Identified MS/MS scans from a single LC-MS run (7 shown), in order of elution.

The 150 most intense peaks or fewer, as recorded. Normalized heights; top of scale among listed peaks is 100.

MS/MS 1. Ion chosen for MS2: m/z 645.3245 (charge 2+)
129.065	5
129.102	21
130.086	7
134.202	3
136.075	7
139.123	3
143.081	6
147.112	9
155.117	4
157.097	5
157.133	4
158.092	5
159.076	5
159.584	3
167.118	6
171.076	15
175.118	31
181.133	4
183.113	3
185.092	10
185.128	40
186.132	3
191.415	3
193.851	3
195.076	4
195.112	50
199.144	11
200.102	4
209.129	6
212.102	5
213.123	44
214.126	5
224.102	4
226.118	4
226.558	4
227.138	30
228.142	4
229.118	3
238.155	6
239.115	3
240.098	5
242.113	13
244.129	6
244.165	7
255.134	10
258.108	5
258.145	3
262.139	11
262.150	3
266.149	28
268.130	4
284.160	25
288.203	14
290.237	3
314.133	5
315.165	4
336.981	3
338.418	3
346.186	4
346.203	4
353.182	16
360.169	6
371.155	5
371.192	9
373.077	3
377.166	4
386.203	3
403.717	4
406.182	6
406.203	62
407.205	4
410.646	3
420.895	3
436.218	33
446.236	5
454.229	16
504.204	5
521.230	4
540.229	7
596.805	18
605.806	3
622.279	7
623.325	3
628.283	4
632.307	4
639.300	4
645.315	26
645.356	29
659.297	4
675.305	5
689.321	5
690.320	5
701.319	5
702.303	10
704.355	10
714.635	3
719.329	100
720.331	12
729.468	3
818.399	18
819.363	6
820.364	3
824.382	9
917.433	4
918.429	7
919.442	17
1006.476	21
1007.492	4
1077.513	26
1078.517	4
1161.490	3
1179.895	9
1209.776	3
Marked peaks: [(175.118, "y1"), (262.150, "y2"), (406.203, "y4"), (521.230, "y5"), (622.279, "y6"), (719.329, "y7"), (360.169, "y7(2+)"), (818.399, "y8"), (919.442, "y9"), (1006.476, "y10"), (1077.513, "y11"), (213.123, "b2"), (284.160, "b3"), (371.192, "b4"), (158.092, "y1-NH3"), (504.204, "y5-NH3"), (701.319, "y7-H2O"), (702.303, "y7-NH3"), (195.112, "b2-H2O"), (266.149, "b3-H2O"), (353.182, "b4-H2O"), (454.229, "b5-H2O"), (185.128, "a2"), (645.315, "precursor(2+)"), (159.076, "internal-SA"), (314.133, "internal-PTD"), (371.155, "internal-PTDG"), (186.132, "a2 isotope"), (214.126, "b2 isotope"), (407.205, "y4 isotope"), (720.331, "y7 isotope"), (1078.517, "y11 isotope")]
Assignment: (+26.02)-VSASTVPTDGSSR
Match confidence: 0.90
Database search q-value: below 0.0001
Protein: Mitochondrial antiviral-signaling protein (MAVS, Q7Z434)
Precursor neutral mass: 1288.634 Da

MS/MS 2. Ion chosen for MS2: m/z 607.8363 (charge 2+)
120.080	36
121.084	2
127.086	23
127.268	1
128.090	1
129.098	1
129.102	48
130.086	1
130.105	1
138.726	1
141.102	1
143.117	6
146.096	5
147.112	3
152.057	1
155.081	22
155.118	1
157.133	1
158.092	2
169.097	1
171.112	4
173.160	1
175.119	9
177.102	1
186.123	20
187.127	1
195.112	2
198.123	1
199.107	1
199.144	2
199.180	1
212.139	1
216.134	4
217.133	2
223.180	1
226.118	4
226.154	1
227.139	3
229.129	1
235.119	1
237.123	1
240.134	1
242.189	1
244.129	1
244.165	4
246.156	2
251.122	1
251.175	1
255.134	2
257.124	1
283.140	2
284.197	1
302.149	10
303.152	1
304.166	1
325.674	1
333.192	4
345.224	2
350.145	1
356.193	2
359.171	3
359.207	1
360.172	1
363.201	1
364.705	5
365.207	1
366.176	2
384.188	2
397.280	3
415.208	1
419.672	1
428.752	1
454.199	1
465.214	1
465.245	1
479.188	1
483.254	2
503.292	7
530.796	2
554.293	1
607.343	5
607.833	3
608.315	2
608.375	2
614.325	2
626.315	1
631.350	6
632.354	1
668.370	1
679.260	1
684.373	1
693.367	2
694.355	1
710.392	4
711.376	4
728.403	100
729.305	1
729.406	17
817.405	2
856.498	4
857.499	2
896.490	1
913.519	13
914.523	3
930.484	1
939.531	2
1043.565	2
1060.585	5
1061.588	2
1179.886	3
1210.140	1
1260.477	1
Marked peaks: [(175.119, "y1"), (246.156, "y2"), (345.224, "y3"), (503.292, "y5"), (631.350, "y6"), (728.403, "y7"), (364.705, "y7(2+)"), (856.498, "y8"), (428.752, "y8(2+)"), (913.519, "y9"), (1060.585, "y10"), (530.796, "y10(2+)"), (155.081, "b2"), (302.149, "b3"), (359.171, "b4"), (158.092, "y1-NH3"), (229.129, "y2-NH3"), (614.325, "y6-NH3"), (710.392, "y7-H2O"), (711.376, "y7-NH3"), (356.193, "y7-NH3(2+)"), (896.490, "y9-NH3"), (1043.565, "y10-NH3"), (127.086, "a2"), (607.833, "precursor(2+)"), (143.117, "internal-VA-CO"), (171.112, "internal-VA"), (186.123, "internal-GK"), (198.123, "internal-PQ-CO"), (226.118, "internal-PQ"), (226.154, "internal-KP"), (283.140, "internal-PQG"), (333.192, "internal-FGK"), (384.188, "internal-PQGT"), (483.254, "internal-PQGTV"), (554.293, "internal-PQGTVA"), (120.080, "imm F"), (121.084, "imm F isotope"), (128.090, "a2 isotope"), (187.127, "internal-GK isotope"), (303.152, "b3 isotope"), (360.172, "b4 isotope"), (365.207, "y7(2+) isotope"), (632.354, "y6 isotope"), (729.406, "y7 isotope"), (857.499, "y8 isotope"), (914.523, "y9 isotope"), (1061.588, "y10 isotope")]
Assignment: (+26.02)-GAFGKPQGTVAR
Match confidence: 0.85
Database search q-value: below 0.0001
Precursor neutral mass: 1213.658 Da

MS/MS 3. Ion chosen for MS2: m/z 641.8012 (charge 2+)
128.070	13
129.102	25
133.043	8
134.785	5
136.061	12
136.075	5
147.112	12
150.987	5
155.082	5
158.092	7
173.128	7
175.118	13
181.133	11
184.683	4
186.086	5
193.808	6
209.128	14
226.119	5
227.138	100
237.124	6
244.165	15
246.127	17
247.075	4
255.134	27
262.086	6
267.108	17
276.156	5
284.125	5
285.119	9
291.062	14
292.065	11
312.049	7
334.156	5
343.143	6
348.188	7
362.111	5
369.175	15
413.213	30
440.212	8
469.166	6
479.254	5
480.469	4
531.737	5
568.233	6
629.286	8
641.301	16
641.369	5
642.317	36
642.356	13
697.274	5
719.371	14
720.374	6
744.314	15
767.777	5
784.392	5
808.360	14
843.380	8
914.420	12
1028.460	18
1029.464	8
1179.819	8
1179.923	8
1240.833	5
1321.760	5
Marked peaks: [(147.112, "y1"), (276.156, "y2"), (413.213, "y3"), (629.286, "y5"), (744.314, "y6"), (843.380, "y7"), (914.420, "y8"), (1028.460, "y9"), (255.134, "b2"), (369.175, "b3"), (440.212, "b4"), (129.102, "y1-H2O"), (237.124, "b2-H2O"), (128.070, "a1"), (227.138, "a2"), (158.092, "internal-NA-CO"), (186.086, "internal-NA"), (267.108, "internal-EH"), (469.166, "internal-DSEH"), (1029.464, "y9 isotope")]
Assignment: (+26.02)-EVNAVDSEHEK
Match confidence: 0.85
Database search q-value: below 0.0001
Protein: Insulin-degrading enzyme (IDE, P14735)
Precursor neutral mass: 1281.588 Da

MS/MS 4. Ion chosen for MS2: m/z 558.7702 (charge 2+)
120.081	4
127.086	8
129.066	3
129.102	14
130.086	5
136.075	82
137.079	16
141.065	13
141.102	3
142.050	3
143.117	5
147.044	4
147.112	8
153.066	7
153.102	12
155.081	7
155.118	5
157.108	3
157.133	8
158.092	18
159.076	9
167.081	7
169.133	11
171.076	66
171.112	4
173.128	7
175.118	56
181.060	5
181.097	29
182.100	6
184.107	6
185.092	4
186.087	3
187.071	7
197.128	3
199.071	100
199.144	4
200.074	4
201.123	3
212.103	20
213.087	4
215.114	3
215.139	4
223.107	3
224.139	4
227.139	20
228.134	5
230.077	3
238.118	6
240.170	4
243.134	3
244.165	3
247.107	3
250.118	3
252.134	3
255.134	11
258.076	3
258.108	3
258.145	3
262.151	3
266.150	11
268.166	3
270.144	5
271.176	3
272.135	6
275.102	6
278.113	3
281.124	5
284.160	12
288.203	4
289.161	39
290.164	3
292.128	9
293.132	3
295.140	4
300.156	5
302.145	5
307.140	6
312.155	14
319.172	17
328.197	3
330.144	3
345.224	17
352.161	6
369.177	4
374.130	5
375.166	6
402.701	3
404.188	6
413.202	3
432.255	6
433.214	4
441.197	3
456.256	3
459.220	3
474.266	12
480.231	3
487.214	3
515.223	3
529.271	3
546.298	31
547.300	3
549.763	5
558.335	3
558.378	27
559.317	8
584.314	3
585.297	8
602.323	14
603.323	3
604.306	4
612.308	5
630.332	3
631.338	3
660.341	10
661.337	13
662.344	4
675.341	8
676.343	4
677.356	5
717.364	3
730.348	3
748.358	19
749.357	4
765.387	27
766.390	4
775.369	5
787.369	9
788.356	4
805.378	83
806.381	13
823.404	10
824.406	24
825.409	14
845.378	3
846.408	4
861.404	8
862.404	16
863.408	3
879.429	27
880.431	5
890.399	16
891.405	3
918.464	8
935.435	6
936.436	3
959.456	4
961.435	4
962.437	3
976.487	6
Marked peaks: [(175.118, "y1"), (262.151, "y2"), (319.172, "y3"), (432.255, "y4"), (546.298, "y5"), (748.358, "y7"), (805.378, "y8"), (918.464, "y9"), (142.050, "b1"), (199.071, "b2"), (312.155, "b3"), (369.177, "b4"), (157.108, "y1-H2O"), (158.092, "y1-NH3"), (302.145, "y3-NH3"), (529.271, "y5-NH3"), (730.348, "y7-H2O"), (787.369, "y8-H2O"), (788.356, "y8-NH3"), (181.060, "b2-H2O"), (171.076, "a2"), (284.160, "a3"), (549.763, "precursor-H2O(2+)"), (228.134, "internal-GLG"), (258.145, "internal-LGS"), (374.130, "internal-GSDN"), (200.074, "b2 isotope"), (547.300, "y5 isotope"), (749.357, "y7 isotope"), (806.381, "y8 isotope")]
Assignment: (+26.02)-DGLGSDNIGSR
Match confidence: 0.85
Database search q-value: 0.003
Protein: RNA-binding protein 10 (RBM10, P98175)
Precursor neutral mass: 1115.526 Da

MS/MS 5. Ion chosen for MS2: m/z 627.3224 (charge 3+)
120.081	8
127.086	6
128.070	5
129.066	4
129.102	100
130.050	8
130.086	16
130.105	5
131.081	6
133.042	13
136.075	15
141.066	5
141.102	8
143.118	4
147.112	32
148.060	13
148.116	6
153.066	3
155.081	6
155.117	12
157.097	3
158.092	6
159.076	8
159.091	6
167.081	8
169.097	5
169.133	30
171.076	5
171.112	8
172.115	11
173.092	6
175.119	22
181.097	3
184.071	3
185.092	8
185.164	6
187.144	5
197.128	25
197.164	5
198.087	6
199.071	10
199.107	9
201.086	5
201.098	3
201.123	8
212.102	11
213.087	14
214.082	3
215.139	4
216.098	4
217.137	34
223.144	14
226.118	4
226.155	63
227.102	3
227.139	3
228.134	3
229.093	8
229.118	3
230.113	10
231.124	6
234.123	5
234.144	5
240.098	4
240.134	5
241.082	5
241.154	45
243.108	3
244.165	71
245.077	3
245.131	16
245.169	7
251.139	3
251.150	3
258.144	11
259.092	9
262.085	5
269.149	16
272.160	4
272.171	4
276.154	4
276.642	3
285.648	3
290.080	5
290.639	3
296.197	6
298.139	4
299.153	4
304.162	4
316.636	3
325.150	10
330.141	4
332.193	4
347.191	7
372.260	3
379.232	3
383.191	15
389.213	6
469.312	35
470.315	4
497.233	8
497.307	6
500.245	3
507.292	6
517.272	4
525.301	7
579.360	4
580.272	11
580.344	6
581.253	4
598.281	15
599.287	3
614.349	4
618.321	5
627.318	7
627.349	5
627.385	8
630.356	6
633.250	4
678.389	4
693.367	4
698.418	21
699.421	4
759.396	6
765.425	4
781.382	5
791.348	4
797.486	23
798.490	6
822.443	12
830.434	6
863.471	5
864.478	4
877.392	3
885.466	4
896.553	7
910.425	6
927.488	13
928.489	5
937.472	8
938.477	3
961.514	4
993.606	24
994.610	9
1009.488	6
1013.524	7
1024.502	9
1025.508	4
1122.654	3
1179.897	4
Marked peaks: [(147.112, "y1"), (244.165, "y2"), (372.260, "y3"), (469.312, "y4"), (698.418, "y6"), (797.486, "y7"), (896.553, "y8"), (993.606, "y9"), (497.307, "y9(2+)"), (1122.654, "y10"), (269.149, "b2"), (383.191, "b3"), (497.233, "b4"), (598.281, "b5"), (129.102, "y1-H2O"), (130.086, "y1-NH3"), (226.155, "y2-H2O"), (227.139, "y2-NH3"), (580.344, "y5-NH3"), (251.139, "b2-H2O"), (580.272, "b5-H2O"), (581.253, "b5-NH3"), (128.070, "a1"), (241.154, "a2"), (627.318, "precursor(3+)"), (296.197, "internal-PVV"), (330.141, "internal-NNT"), (525.301, "internal-PVVTQ"), (133.042, "imm C(cam)"), (130.105, "y1-H2O isotope"), (148.116, "y1 isotope"), (245.169, "y2 isotope"), (470.315, "y4 isotope"), (599.287, "b5 isotope"), (699.421, "y6 isotope"), (798.490, "y7 isotope"), (994.610, "y9 isotope")]
Assignment: (+26.02)-ELNNTC(+57.02)EPVVTQPKPK
Match confidence: 0.90
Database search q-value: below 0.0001
Protein: Heat shock protein 105 kDa (HSPH1, Q92598)
Precursor neutral mass: 1878.945 Da

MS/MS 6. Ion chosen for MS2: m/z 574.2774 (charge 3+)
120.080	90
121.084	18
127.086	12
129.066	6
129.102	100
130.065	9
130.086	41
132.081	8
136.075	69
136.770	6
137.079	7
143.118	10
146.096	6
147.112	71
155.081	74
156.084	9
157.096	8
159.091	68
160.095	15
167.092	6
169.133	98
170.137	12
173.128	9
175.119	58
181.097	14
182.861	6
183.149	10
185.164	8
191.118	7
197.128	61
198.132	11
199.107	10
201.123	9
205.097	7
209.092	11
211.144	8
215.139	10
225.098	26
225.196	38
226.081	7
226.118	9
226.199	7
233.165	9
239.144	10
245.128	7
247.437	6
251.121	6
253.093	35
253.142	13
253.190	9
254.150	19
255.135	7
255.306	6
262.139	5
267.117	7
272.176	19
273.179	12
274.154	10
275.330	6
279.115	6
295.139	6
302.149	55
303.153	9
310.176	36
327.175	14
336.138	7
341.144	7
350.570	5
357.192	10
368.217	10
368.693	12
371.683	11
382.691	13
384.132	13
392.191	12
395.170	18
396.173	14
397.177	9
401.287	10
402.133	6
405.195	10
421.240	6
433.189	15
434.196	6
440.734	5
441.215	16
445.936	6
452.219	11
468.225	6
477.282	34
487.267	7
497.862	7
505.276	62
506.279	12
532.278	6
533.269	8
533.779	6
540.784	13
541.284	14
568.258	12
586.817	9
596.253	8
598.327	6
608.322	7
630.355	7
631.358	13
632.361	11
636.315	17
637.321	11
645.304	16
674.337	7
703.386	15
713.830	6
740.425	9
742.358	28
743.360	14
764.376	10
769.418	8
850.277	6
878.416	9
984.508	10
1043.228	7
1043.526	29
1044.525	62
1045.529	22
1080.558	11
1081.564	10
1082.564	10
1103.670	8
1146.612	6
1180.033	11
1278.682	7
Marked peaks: [(147.112, "y1"), (310.176, "y2"), (441.215, "y3"), (645.304, "y5"), (742.358, "y6"), (371.683, "y6(2+)"), (253.190, "b2"), (368.217, "b3"), (505.276, "b4"), (253.142, "b4(2+)"), (636.315, "b5"), (764.376, "b6"), (382.691, "b6(2+)"), (878.416, "b7"), (129.102, "y1-H2O"), (130.086, "y1-NH3"), (487.267, "b4-H2O"), (225.196, "a2"), (477.282, "a4"), (608.322, "a5"), (302.149, "internal-PGF"), (336.138, "internal-GFM"), (384.132, "internal-DHM"), (433.189, "internal-PGFM"), (596.253, "internal-PGFMY"), (120.080, "imm F"), (136.075, "imm Y"), (121.084, "imm F isotope"), (137.079, "imm Y isotope"), (226.199, "a2 isotope"), (303.153, "internal-PGF isotope"), (434.196, "internal-PGFM isotope"), (506.279, "b4 isotope"), (637.321, "b5 isotope"), (743.360, "y6 isotope")]
Assignment: (+26.02)-LLDHMQNTPGFMYK
Match confidence: 0.85
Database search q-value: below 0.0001
Protein: ATP-dependent RNA helicase DDX18 (DDX18, Q9NVP1)
Precursor neutral mass: 1719.810 Da

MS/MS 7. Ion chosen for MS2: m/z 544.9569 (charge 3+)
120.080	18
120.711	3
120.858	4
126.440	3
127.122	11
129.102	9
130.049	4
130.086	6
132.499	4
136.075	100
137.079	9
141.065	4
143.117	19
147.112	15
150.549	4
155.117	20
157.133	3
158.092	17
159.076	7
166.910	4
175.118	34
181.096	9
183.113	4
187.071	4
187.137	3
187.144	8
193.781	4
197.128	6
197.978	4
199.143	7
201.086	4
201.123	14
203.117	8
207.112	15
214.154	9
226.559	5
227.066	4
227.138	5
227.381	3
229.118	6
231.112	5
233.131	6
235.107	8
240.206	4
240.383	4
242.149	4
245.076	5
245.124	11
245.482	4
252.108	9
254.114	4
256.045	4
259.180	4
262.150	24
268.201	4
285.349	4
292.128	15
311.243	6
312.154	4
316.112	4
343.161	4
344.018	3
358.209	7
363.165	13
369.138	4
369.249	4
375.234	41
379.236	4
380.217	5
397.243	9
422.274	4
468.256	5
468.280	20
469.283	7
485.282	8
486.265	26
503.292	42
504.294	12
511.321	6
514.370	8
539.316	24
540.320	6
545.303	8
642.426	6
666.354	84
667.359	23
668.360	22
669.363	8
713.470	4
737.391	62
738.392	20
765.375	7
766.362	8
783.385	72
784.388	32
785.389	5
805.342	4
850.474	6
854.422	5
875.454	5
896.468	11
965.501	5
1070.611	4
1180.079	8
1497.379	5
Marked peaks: [(175.118, "y1"), (262.150, "y2"), (375.234, "y3"), (503.292, "y4"), (666.354, "y5"), (737.391, "y6"), (850.474, "y7"), (965.501, "y8"), (155.117, "b1"), (268.201, "b2"), (397.243, "b3"), (468.280, "b4"), (539.316, "b5"), (783.385, "b7"), (896.468, "b8"), (158.092, "y1-NH3"), (245.124, "y2-NH3"), (358.209, "y3-NH3"), (485.282, "y4-H2O"), (486.265, "y4-NH3"), (379.236, "b3-H2O"), (380.217, "b3-NH3"), (765.375, "b7-H2O"), (766.362, "b7-NH3"), (127.122, "a1"), (240.206, "a2"), (369.249, "a3"), (511.321, "a5"), (183.113, "internal-LS-H2O"), (201.086, "internal-EA"), (201.123, "internal-LS"), (207.112, "internal-AY-CO"), (214.154, "internal-QL-CO"), (227.066, "internal-ED-H2O"), (229.118, "internal-DI"), (235.107, "internal-AY"), (242.149, "internal-QL"), (245.076, "internal-ED"), (292.128, "internal-YQ"), (316.112, "internal-AED"), (363.165, "internal-AYQ"), (136.075, "imm Y"), (137.079, "imm Y isotope"), (469.283, "b4 isotope"), (504.294, "y4 isotope"), (540.320, "b5 isotope"), (667.359, "y5 isotope"), (738.392, "y6 isotope"), (784.388, "b7 isotope"), (785.389, "b7 2nd isotope")]
Assignment: (+26.02)-KLEAAEDIAYQLSR
Match confidence: 0.90
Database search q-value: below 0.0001
Protein: Prohibitin 1 (PHB1, P35232)
Precursor neutral mass: 1631.849 Da

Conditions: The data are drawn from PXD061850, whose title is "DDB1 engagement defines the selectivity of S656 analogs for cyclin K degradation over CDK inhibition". Sample source (organism): Homo sapiens. The study characterises S656, a molecular glue degrader that drives CRL4-dependent degradation of cyclin K, found in a phenotypic screen of primary acute myeloid leukemia specimens. Whole-proteome mass spectrometry compared OCI-AML5 cells treated for 5 hours with 8 µM S656 or DMSO vehicle in biological triplicate. Experimental condition: strain: OCI-AML5; material: cells. Digestion of the proteins employed trypsin. Mass spectrometer Q Exactive HF, fragmentation HCD.